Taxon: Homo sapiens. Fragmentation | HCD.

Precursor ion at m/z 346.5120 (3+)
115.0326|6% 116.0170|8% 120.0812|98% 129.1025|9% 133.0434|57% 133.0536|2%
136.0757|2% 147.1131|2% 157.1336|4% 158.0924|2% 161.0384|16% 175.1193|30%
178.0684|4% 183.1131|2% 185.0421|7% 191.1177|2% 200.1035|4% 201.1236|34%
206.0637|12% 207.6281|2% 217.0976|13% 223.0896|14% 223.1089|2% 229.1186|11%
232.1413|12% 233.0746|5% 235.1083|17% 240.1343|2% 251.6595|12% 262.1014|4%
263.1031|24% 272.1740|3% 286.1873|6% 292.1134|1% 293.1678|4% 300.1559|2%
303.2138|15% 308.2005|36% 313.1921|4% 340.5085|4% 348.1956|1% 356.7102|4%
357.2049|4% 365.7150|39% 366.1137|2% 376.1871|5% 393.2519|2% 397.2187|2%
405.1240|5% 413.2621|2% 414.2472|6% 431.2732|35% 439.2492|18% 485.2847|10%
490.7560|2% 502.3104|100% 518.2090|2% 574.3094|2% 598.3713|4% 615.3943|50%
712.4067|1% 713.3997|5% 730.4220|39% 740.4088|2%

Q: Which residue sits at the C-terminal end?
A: Arginine (R)

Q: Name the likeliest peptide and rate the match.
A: C(cam)FDLAQKR (0.99)

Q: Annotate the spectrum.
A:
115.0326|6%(?) 116.0170|8%(?) 120.0812|98%(imm. F) 129.1025|9%(?) 133.0434|57%(a1) 133.0536|2%(?)
136.0757|2%(?) 147.1131|2%(?) 157.1336|4%(?) 158.0924|2%(y1-NH3) 161.0384|16%(?) 175.1193|30%(y1)
178.0684|4%(?) 183.1131|2%(?) 185.0421|7%(?) 191.1177|2%(?) 200.1035|4%(internal-AQ) 201.1236|34%(internal-DL-CO)
206.0637|12%(?) 207.6281|2%(y3-NH3 2+) 217.0976|13%(?) 223.0896|14%(?) 223.1089|2%(?) 229.1186|11%(internal-DL)
232.1413|12%(?) 233.0746|5%(?) 235.1083|17%(internal-FD-CO) 240.1343|2%(?) 251.6595|12%(y4 2+) 262.1014|4%(?)
263.1031|24%(internal-FD) 272.1740|3%(?) 286.1873|6%(y2-NH3) 292.1134|1%(?) 293.1678|4%(y7 3+) 300.1559|2%(internal-DLA)
303.2138|15%(y2) 308.2005|36%(y5 2+) 313.1921|4%(?) 340.5085|4%(prec-H2O 3+) 348.1956|1%(?) 356.7102|4%(y6-H2O 2+)
357.2049|4%(y6-NH3 2+) 365.7150|39%(y6 2+) 366.1137|2%(?) 376.1871|5%(internal-FDL) 393.2519|2%(?) 397.2187|2%(?)
405.1240|5%(b3-H2O) 413.2621|2%(y3-H2O) 414.2472|6%(y3-NH3) 431.2732|35%(y3) 439.2492|18%(y7 2+) 485.2847|10%(y4-NH3)
490.7560|2%(?) 502.3104|100%(y4) 518.2090|2%(b4-H2O) 574.3094|2%(?) 598.3713|4%(y5-NH3) 615.3943|50%(y5)
712.4067|1%(y6-H2O) 713.3997|5%(y6-NH3) 730.4220|39%(y6) 740.4088|2%(?)